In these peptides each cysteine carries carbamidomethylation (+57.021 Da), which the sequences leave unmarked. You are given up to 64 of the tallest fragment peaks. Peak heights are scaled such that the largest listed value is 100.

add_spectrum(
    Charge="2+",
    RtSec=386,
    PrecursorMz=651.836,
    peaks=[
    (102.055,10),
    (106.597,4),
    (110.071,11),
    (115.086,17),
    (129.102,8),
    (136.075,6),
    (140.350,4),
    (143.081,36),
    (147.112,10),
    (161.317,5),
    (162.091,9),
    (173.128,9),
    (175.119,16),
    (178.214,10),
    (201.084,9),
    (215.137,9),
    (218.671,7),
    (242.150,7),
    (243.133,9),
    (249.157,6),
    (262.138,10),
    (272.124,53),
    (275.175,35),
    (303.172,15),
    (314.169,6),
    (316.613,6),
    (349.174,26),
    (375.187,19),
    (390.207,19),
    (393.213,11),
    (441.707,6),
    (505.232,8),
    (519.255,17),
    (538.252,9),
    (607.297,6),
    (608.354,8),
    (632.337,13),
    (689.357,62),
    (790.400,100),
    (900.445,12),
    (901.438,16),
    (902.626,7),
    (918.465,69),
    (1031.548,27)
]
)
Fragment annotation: 175.119 y(1), 390.207 y(3), 519.255 y(4), 632.337 y(5), 689.357 y(6), 790.400 y(7), 918.465 y(8), 1031.548 y(9), 143.081 b(2), 272.124 b(3), 900.445 y(8)-H2O, 901.438 y(8)-NH3, 115.086 a(2), 215.137 int EL-CO, 242.150 int LQ, 243.133 int EL, 314.169 int AEL, 102.055 Imm-E
Likeliest peptide: AAELQTGLETNR, 99%
Formula: C53H91N17O21
Monoisotopic mass: 1301.6575 Da
Matched intensity: 65%

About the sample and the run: Experimental condition: material: cells. Digestion of the proteins employed trypsin. The measurements were made on Orbitrap Fusion Lumos.